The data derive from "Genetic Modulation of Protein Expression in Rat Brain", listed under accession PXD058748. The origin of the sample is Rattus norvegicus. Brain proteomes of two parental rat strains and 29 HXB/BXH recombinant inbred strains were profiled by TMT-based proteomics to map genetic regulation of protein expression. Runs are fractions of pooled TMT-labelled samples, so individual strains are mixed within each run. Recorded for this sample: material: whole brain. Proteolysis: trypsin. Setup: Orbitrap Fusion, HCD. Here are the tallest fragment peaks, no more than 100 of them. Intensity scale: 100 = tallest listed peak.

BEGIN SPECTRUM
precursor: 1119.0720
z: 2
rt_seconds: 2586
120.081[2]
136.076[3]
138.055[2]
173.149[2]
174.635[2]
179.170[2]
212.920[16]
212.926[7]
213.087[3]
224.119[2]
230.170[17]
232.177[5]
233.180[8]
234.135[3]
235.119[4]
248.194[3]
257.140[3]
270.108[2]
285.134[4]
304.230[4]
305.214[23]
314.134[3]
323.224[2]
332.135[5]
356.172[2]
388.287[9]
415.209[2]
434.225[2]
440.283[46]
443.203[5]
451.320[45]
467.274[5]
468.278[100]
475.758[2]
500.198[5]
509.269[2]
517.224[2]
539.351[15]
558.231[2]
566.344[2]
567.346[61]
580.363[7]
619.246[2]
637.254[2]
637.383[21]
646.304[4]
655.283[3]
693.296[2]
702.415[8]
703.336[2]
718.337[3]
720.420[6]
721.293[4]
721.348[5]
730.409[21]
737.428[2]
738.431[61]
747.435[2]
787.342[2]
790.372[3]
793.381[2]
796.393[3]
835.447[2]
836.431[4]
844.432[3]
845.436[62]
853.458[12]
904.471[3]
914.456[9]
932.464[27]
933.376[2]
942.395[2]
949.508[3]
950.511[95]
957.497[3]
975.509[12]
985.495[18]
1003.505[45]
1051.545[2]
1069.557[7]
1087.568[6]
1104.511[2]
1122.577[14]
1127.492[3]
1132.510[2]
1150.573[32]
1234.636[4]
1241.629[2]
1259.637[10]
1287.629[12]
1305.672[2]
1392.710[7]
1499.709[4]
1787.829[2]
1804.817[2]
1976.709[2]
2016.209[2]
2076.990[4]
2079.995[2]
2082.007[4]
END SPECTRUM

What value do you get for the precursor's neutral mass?
Subtract 1.00728 from the m/z and multiply the result by 2: 2236.129 Da.

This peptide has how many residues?
It contains 14 residues.

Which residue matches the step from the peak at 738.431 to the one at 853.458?
The step is 115.027; aspartate (D) has residue mass 115.027 and matches it.

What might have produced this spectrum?
[+304.2071]-YVYDSAFHPDTGEK[+304.2071], near certain

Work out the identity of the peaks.
120.08 [imm(F)]; 136.08 [imm(Y)]; 213.09 [internal-PD]; 235.12 [internal-HP]; 257.14 [internal-FH-CO]; 285.13 [internal-FH]; 305.21 [cleaved tag]; 314.13 [internal-PDT]; 356.17 [internal-AFH]; 440.28 [a1]; 443.20 [internal-SAFH]; 451.32 [y1]; 468.28 [b1]; 500.20 [internal-PDTGE]; 539.35 [a2]; 567.35 [b2]; 580.36 [y2]; 637.38 [y3]; 702.42 [a3]; 720.42 [y4-H2O]; 730.41 [b3]; 738.43 [y4]; 835.45 [y5-H2O]; 836.43 [y5-NH3]; 845.44 [b4]; 853.46 [y5]; 904.47 [a5]; 914.46 [b5-H2O]; 932.46 [b5]; 950.51 [y6]; 975.51 [a6]; 985.50 [b6-H2O]; 1003.51 [b6]; 1069.56 [y7-H2O]; 1087.57 [y7]; 1122.58 [a7]; 1150.57 [b7]; 1234.64 [y8]; 1259.64 [a8]; 1287.63 [b8]; 1305.67 [y9]; 1392.71 [y10]; 1499.71 [b10]

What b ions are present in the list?
b1, b2, b3, b4, b5, b6, b7, b8 and b10.